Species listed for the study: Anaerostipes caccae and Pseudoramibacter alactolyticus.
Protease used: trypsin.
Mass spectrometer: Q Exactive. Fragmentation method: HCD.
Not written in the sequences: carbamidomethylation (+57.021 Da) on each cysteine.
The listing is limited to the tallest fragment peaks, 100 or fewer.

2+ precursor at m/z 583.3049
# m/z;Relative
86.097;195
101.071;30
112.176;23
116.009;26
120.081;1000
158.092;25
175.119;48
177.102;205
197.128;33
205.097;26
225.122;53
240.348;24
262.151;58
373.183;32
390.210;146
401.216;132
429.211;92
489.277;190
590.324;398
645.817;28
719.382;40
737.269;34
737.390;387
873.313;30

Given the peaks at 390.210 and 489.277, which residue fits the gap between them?
It works out to 99.067, which fits valine (V) (residue mass 99.068).

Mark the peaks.
- L/I immonium, 86.097
- Q immonium, 101.071
- F immonium, 120.081
- y1-17, 158.092
- y1, 175.119
- internal GF-28, 177.102
- a2, 197.128
- internal GF, 205.097
- b2, 225.122
- y2, 262.151
- y3-17, 373.183
- y3, 390.210
- a4, 401.216
- b4, 429.211
- y4, 489.277
- y5, 590.324
- y6-18, 719.382
- y6, 737.390

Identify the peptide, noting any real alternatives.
{"(-17.03)-QLGFFTVQSR": 0.99}